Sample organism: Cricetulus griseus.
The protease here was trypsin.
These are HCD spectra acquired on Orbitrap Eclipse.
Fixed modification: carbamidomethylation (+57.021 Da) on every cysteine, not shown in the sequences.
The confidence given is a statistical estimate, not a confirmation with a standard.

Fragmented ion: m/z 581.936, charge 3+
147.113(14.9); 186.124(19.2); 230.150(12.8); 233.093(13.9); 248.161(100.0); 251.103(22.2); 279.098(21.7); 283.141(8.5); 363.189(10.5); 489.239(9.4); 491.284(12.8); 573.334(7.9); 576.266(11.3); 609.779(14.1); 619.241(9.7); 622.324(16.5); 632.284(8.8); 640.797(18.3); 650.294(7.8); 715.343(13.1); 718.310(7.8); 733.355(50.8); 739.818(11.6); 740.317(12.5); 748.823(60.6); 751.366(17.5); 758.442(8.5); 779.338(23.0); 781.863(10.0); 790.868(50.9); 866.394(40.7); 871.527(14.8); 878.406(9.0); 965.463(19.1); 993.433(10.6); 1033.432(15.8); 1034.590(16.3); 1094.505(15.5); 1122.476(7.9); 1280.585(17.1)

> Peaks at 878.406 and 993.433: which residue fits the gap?
They sit 115.027 apart, and that matches aspartate (D) (residue mass 115.027).

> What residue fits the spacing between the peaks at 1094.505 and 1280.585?
The step is 186.080; tryptophan (W) has residue mass 186.079 and matches it.

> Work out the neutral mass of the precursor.
Take the m/z, subtract 1.00728, multiply what remains by 3, and you get 1742.786 Da.

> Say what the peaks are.
147.11 is y1 +K; 248.16 is y2 +T; 363.19 is y3 +D; 491.28 is y4 +K; 622.32 is y5 +M; 751.37 is y6 +E; 866.39 is y7 +D; 965.46 is y8 +V; 1094.51 is y9 +E; 1280.59 is y10 +W; 640.80 is y10(2+); 733.36 is y12(2+) +GK; 489.24 is y12(3+); 790.87 is y13(2+) +D; 279.10 is b2 +YD; 650.29 is b5 +GKW; 779.34 is b6 +E; 878.41 is b7 +V; 993.43 is b8 +D; 1122.48 is b9 +E; 748.82 is b12(2+) +MKD; 230.15 is y2-H2O; 781.86 is y13-H2O(2+); 632.28 is b5-H2O; 739.82 is b12-H2O(2+); 740.32 is b12-NH3(2+); 251.10 is a2; 576.27 is prec-NH3(3+); 186.12 is int GK

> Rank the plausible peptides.
YDGKWEVDEMKDTK
Certainty: almost certain